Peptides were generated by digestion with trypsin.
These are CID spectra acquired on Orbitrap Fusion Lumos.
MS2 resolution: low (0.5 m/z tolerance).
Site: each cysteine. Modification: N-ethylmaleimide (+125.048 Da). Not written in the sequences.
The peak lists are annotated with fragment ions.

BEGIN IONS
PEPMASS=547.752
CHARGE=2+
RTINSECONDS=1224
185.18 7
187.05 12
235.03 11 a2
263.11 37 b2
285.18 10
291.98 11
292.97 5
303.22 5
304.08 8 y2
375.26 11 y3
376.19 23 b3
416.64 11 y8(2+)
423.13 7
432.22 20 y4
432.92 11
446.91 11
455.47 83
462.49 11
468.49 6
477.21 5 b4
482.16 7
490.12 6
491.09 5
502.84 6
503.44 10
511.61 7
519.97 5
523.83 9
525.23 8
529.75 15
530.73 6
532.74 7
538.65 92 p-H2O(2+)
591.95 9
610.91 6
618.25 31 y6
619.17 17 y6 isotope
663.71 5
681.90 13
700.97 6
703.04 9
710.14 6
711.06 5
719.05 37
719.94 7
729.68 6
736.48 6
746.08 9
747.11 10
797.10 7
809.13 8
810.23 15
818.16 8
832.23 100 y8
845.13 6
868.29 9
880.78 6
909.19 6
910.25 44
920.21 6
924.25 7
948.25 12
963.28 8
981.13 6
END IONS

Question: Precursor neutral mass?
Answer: 1093.489 Da, which is the difference m/z − 1.00728 multiplied by 2.

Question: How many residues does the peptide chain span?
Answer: Length: 10 residues.

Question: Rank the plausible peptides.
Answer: MMLTDAGAER [near certain, 99%]

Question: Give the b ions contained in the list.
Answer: b2, b3 and b4.

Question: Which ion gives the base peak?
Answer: You are looking at y8 at m/z 832.23, which corresponds to the last 8 residues (LTDAGAER), charge 1+.

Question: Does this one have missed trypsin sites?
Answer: Zero.